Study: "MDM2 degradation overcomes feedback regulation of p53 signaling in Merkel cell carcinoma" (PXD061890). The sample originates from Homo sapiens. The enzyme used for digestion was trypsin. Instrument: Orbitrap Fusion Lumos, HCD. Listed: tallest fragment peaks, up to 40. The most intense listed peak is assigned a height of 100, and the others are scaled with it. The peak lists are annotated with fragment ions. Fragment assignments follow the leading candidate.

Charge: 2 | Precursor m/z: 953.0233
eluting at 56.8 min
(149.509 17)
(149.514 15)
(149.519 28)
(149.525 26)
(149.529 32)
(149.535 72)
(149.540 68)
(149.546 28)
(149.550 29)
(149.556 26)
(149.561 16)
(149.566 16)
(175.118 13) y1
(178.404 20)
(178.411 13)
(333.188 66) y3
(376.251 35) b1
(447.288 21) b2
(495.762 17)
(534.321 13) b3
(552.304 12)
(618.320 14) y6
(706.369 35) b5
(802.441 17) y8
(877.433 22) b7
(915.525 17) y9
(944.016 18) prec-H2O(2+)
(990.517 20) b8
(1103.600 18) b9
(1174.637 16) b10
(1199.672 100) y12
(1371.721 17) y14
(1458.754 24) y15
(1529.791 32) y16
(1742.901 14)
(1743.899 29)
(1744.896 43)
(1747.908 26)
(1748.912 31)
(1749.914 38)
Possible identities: {"[TMTpro]-AASGDGNILALAVDASR": "very strong"}
Modified residues: a TMTpro tag on the N-terminus; Monoisotopic mass: 1904.0288 Da; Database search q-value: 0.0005; Organism: Homo sapiens; Neutral mass: 1904.032 Da; Order not fixed by the main ion series: G4-D5, G6-N7, A12-D14, A15-S16